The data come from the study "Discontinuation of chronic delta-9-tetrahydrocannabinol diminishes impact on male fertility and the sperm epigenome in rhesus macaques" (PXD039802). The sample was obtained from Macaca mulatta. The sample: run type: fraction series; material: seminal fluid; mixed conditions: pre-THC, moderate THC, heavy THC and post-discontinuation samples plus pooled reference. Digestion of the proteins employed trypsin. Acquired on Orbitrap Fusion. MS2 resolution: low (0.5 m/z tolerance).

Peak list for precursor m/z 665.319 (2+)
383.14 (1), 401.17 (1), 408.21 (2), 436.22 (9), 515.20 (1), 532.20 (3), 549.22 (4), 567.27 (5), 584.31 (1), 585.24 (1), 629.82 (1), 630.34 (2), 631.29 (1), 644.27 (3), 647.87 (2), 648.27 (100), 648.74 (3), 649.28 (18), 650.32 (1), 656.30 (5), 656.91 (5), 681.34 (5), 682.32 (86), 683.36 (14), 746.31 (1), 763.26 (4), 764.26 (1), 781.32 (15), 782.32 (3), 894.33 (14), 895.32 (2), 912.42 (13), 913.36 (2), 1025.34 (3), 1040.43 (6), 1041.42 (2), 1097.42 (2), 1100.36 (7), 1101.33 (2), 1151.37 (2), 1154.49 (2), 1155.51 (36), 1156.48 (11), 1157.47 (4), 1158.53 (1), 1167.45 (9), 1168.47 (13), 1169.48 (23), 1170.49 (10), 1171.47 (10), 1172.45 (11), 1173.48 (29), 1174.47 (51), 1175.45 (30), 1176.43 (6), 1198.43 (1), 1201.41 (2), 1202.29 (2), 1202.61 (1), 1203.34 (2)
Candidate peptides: {"[TMTpro]-MMDVMQDR": "firm"}
Modified residues: a TMTpro tag on the N-terminus; Formula: C47[13C]7H93N13[15N]2O17S3; Explained intensity: 54%; Backbone bonds with an ion: 7 of 7; Source protein: Clusterin (CLU, A0A5F7ZJ02); Residues: 212-219; Species: Macaca mulatta; Precursor neutral mass: 1328.623 Da; Order taken from the database: none
Ion assignments: 648.27 y5, 894.33 y7, 436.22 b1, 567.27 b2, 682.32 b3, 781.32 b4, 912.42 b5, 1040.43 b6, 1155.51 b7, 532.20 y4-NH3, 630.34 y5-H2O, 408.21 a1, 656.30 p-H2O++, 683.36 b3 13C, 782.32 b4 13C, 895.32 y7 13C, 913.36 b5 13C, 1041.42 b6 13C, 1156.48 b7 13C